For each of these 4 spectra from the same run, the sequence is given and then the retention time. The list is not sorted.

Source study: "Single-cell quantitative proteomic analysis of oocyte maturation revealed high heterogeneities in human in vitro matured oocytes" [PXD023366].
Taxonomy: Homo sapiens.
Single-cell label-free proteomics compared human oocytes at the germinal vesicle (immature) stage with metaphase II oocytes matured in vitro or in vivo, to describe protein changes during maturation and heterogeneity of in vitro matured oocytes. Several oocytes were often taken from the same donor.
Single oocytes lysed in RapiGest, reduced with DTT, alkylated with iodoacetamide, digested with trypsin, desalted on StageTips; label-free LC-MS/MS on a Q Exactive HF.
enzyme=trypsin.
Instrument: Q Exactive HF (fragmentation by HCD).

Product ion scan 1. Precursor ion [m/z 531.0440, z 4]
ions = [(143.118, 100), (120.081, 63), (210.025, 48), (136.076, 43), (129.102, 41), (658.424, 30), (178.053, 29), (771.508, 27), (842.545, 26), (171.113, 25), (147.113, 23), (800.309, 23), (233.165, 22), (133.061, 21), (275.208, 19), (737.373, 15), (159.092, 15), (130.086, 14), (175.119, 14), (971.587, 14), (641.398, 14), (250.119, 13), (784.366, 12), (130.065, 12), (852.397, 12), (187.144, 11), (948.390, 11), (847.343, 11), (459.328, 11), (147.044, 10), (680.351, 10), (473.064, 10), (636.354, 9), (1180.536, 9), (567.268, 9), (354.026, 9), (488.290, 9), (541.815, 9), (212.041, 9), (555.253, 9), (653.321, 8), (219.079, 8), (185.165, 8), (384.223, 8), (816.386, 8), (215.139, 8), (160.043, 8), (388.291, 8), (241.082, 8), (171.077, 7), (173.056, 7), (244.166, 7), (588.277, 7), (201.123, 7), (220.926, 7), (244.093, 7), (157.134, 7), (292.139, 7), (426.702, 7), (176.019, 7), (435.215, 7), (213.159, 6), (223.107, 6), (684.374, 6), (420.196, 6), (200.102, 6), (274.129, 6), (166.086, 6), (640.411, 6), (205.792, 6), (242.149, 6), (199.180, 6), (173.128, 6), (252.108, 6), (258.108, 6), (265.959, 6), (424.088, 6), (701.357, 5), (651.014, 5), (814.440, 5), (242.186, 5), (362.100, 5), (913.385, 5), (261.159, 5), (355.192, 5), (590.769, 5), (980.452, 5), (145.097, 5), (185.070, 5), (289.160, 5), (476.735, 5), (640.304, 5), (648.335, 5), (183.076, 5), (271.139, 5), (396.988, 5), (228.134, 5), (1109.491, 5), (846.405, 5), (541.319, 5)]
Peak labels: a2 (143.118), imm F (120.081), y1-H2O (129.102), y6 (658.424), y7 (771.508), y8 (842.545), b2 (171.113), y1 (147.113), y2 (275.208), b7 (737.373), y1-NH3 (130.086), y9 (971.587), y6-NH3 (641.398), y4 (459.328), int PHQFLG (680.351), y12 2+ (636.354), b11-NH3 2+ (567.268), y10-NH3 2+ (541.815), int AIQA (384.223), y3 (388.291), int GPH (292.139), y13-NH3 2+ (684.374), int GPHQ (420.196), y18 3+ (651.014), b12 2+ (640.304), int QAA (271.139), b3 (228.134), y10-H2O 2+ (541.319)
Rank 1: AVGPHQFLGDQEAIQAAIKK
Confidence: secure, 99%
Lower-ranked matches: none found
Likely also present: DMDLYSYR, 2+, precursor 531.73. Ions: y1 (175.119), b3 (362.100), y4 (588.277), y5 (701.357), y6 (816.386)
Eluted at 34.0 min

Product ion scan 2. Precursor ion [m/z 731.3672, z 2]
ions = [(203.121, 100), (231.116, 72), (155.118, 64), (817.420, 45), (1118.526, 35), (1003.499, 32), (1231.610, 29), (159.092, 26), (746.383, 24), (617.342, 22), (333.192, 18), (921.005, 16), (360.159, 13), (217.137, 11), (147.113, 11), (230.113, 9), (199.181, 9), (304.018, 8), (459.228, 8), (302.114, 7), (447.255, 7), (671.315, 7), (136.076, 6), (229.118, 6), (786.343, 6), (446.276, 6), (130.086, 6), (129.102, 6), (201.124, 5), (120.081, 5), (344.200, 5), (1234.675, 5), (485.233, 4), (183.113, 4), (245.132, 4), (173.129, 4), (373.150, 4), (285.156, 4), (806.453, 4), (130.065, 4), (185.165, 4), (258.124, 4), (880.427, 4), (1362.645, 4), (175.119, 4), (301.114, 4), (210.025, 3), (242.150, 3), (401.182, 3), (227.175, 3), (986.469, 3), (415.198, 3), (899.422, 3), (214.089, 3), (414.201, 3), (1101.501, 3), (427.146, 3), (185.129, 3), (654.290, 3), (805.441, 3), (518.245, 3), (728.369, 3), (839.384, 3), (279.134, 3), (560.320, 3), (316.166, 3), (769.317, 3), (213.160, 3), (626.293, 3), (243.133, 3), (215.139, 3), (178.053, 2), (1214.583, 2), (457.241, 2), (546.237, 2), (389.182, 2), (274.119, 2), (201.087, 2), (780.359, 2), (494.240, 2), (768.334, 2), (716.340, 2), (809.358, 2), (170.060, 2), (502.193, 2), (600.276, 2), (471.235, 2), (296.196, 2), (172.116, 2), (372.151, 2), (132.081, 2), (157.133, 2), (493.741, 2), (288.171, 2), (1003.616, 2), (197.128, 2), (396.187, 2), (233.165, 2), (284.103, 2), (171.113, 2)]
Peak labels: a2 (203.121), b2 (231.116), y7 (817.420), y9 (1118.526), y8 (1003.499), y10 (1231.610), imm W (159.092), y6 (746.383), y5 (617.342), y2 (333.192), int MLD (360.159), int ML-CO (217.137), y1 (147.113), b4 (459.228), int DW (302.114), int LD (229.118), y3 (446.276), y1-NH3 (130.086), y1-H2O (129.102), int LD-CO (201.124), b3 (344.200), int ML (245.132), int DWA (373.150), int GNL (285.156), int WA (258.124), y11 (1362.645), int EGN (301.114), y8-NH3 (986.469), int LDW (415.198), int EGNL (414.201), y9-NH3 (1101.501), y6-H2O (728.369), y4 (560.320), y2-NH3 (316.166), y10-NH3 (1214.583), int MLDW (546.237), int DW-CO (274.119), int AE (201.087), y8-NH3 2+ isotope (494.240), b6 (716.340), int DWAE (502.193), int GNLW (471.235), int AEGN (372.151), y8-NH3 2+ (493.741)
Rank 1: VMLDWAEGNLWK
Confidence: secure, 99%
Lower-ranked matches: none found
Eluted at 67.8 min

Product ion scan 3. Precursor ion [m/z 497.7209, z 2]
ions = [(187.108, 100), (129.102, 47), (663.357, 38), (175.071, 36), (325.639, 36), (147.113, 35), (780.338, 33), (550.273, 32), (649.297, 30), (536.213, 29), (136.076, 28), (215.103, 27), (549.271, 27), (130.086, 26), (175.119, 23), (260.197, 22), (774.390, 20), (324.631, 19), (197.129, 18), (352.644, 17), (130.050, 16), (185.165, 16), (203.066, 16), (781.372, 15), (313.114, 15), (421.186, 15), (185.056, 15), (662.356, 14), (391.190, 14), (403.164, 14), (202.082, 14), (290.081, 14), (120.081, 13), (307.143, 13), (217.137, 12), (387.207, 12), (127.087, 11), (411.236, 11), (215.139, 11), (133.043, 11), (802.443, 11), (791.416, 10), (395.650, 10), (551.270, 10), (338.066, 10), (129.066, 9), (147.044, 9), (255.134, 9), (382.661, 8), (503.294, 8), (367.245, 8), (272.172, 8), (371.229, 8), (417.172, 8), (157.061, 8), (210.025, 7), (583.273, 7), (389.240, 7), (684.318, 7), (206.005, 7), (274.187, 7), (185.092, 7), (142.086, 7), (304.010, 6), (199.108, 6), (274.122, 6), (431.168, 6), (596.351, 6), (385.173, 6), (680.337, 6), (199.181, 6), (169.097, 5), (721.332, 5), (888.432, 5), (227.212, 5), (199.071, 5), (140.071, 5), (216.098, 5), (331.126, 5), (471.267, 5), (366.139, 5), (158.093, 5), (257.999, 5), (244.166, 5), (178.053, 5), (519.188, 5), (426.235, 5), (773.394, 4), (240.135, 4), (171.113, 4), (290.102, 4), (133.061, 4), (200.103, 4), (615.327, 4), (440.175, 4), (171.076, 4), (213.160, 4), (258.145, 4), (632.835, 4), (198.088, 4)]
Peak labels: a2 (187.108), y1-H2O (129.102), y1 (147.113), y6 (780.338), y5 (649.297), y4 (536.213), b2 (215.103), y1-NH3 (130.086), y3 (421.186), y2 (307.143), imm C(cam) (133.043), y4-NH3 (519.188)
Rank 1: DVMLDNC[+57.0215]K
Confidence: secure, 99%
Lower-ranked matches: none found
Eluted at 13.4 min

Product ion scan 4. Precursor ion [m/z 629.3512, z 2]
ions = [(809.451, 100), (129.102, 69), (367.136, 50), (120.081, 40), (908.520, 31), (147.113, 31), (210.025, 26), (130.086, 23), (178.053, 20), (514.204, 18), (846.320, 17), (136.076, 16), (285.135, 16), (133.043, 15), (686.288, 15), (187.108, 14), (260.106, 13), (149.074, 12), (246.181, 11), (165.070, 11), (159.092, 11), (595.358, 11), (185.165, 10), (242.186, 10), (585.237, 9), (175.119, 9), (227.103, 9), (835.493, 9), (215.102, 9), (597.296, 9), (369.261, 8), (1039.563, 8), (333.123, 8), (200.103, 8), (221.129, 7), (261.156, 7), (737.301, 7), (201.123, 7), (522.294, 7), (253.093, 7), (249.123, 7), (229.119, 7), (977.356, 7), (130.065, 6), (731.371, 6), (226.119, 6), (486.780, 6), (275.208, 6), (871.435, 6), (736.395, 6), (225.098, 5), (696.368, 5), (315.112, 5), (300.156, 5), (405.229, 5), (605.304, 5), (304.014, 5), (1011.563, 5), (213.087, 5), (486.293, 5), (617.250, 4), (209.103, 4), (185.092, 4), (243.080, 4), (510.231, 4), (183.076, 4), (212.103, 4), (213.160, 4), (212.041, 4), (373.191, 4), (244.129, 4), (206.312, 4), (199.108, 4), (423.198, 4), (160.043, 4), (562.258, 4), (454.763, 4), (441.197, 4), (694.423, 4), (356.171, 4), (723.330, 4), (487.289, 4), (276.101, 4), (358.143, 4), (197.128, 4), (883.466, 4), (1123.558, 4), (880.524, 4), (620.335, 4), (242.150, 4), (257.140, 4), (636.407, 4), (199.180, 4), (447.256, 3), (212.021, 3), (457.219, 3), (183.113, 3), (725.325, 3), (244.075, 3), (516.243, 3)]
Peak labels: y1-H2O (129.102), imm F (120.081), y1 (147.113), y1-NH3 (130.086), a2 (187.108), y2 (246.181), y7 (835.493), b2 (215.102), y4 (522.294), y8 2+ (486.780), b7 (736.395), b6-H2O (605.304), b5 (510.231), b4 (423.198), b8 (883.466), p-H2O 2+ (620.335)
Rank 1: DVAHSIIFEVK
Confidence: probable, 90%
Lower-ranked matches: none found
Eluted at 40.3 min